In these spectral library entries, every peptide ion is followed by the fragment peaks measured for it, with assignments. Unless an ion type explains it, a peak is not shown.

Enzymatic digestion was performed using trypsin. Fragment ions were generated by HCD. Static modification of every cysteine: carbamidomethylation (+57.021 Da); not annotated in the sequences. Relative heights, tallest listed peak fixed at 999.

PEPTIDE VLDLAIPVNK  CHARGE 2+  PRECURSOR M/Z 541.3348
84.081	53	imm K-NH3
86.097	999	imm L/I
87.056	17	imm N
129.102	130	y1-H2O
130.086	23	y1-NH3
147.112	40	y1
157.133	52	internal LA-CO
169.133	138	internal PV-CO
185.129	69	internal LA
185.165	630	a2
197.128	143	internal PV
201.123	124	internal LD-CO
211.145	28	internal IP
213.159	188	b2
229.118	228	internal LD
243.145	54	y2-H2O
244.128	102	y2-NH3
261.155	455	y2
300.155	233	internal DLA
311.171	143	internal PVN
328.186	162	b3
342.202	50	internal LDL
343.201	17	y3-NH3
360.223	50	y3
413.238	49	internal LDLA
439.265	37	y4-H2O
440.250	67	y4-NH3
457.276	627	y4
570.359	58	y5
641.396	32	y6
754.473	19	y7
Probability: 99%